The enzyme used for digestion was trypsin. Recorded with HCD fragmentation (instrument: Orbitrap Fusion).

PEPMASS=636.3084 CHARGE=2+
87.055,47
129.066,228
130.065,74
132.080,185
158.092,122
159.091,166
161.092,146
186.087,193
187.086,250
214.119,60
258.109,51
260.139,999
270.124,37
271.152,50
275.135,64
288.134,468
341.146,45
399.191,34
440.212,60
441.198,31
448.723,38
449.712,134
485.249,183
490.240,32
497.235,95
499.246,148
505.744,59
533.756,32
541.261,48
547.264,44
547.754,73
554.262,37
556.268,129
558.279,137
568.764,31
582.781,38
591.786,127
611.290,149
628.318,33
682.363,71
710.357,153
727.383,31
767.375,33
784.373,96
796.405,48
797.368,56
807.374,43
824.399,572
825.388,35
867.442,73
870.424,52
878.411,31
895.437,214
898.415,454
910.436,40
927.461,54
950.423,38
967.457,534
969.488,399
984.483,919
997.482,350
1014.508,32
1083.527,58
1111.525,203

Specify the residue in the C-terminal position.
A (alanine).

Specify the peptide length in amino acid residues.
12 amino acid residues.

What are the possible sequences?
TWGGRPENVNAA, 0.99

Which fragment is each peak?
87.06	Imm-N
158.09	int NA-28
159.09	Imm-W
161.09	y2
186.09	int NA
214.12	int NV
258.11	y3-17
260.14	a2
270.12	b2-18
271.15	int GGR
275.14	y3
288.13	b2
341.15	int PEN
440.21	int PENV
441.20	b8-17^2+
449.71	b8^2+
490.24	b9-18^2+
499.25	b9^2+
547.26	b10-18^2+
547.75	b10-17^2+
556.27	b10^2+
558.28	b5
582.78	b11-18^2+
591.79	b11^2+
784.37	b7
870.42	a8
898.42	b8
910.44	y9-17
927.46	y9
967.46	y10-17
969.49	a9
984.48	y10
997.48	b9
1083.53	a10
1111.53	b10

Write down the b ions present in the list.
b2, b5, b7, b8, b9, b10 and b11.

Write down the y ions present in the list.
y2, y3, y9 and y10.

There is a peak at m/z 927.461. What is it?
At m/z 927.461 the ion is y9, which denotes the last 9 residues (GRPENVNAA), charge 1+.

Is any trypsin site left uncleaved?
No, none.